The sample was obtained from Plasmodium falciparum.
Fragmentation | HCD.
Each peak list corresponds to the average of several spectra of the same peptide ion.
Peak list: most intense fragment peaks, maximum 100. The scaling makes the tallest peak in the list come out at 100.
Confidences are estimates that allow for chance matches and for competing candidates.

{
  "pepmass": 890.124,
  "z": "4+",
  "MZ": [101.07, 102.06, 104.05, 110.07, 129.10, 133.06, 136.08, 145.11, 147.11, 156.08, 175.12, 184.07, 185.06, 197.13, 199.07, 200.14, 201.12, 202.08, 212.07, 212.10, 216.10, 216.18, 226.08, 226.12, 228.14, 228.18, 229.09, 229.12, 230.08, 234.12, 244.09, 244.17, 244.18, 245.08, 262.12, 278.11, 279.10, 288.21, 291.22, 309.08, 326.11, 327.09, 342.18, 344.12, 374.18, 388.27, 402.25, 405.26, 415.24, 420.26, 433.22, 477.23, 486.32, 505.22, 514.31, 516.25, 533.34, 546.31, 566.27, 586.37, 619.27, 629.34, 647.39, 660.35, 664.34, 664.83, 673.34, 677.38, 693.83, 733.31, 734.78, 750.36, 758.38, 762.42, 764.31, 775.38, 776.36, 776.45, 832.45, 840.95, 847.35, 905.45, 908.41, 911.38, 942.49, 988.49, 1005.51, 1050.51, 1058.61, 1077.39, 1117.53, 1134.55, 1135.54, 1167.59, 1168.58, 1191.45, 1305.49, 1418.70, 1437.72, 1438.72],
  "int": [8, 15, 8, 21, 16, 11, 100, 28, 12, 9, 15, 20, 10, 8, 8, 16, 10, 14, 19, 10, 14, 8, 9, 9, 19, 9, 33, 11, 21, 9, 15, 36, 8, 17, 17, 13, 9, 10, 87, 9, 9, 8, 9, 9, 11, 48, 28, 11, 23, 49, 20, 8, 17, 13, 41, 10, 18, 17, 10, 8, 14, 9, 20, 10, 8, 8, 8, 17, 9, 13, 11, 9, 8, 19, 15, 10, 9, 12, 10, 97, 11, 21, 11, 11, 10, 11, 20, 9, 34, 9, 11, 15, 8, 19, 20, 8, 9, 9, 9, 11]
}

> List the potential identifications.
{"(+144.10)-DNMNNNDDNNYNFSSYDEIENEDNIEK(+144.10)": 0.99}

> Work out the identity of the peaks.
291.22,y1
420.26,y2
533.34,y3
647.39,y4
762.42,y5
1005.51,y7
1134.55,y8
374.18,b2
505.22,b3
619.27,b4
733.31,b5
847.35,b6
1077.39,b8
1191.45,b9
1305.49,b10
402.25,y2-H2O
1117.53,y8-NH3
477.23,a3
344.12,internal-NND
102.06,imm E
104.05,imm M
136.08,imm Y
145.11,cleaved tag
1135.54,y8 iso1

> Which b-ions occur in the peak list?
b2, b3, b4, b5, b6, b8, b9 and b10.

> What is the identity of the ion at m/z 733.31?
m/z 733.31, ion b5, the first 5 residues (DNMNN), charge 1+.

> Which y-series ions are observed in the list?
y1, y2, y3, y4, y5, y7 and y8.